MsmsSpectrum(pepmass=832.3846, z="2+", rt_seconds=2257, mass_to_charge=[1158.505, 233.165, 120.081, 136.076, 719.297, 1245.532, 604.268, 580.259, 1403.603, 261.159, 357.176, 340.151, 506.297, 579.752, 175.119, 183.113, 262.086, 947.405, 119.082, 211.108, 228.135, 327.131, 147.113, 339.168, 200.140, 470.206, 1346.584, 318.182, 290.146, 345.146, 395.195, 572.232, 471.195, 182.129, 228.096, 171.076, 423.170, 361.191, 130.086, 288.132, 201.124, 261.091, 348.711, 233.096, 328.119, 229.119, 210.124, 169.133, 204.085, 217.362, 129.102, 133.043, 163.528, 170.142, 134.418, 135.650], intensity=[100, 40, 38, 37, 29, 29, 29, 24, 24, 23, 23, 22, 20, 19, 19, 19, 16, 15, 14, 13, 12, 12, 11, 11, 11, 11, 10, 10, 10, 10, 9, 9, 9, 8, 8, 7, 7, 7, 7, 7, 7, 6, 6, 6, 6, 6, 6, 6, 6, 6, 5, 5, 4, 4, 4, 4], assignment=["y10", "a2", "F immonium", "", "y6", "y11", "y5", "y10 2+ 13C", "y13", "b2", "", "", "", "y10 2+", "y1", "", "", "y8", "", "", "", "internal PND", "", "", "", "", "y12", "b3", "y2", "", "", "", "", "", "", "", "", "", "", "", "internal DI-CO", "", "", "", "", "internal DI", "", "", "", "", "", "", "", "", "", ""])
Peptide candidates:
#1 IFGTSPNDIDNAEDR, very strong
Calculated mass: 1662.7485 Da
Bonds covered: 9 of 14
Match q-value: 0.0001
Neutral mass: 1662.755 Da
Residues whose order the peaks leave open: I1-F2, P6-N7, D8-I9, N11-E13

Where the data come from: Digestion: trypsin. The technique used to fragment the peptides was HCD.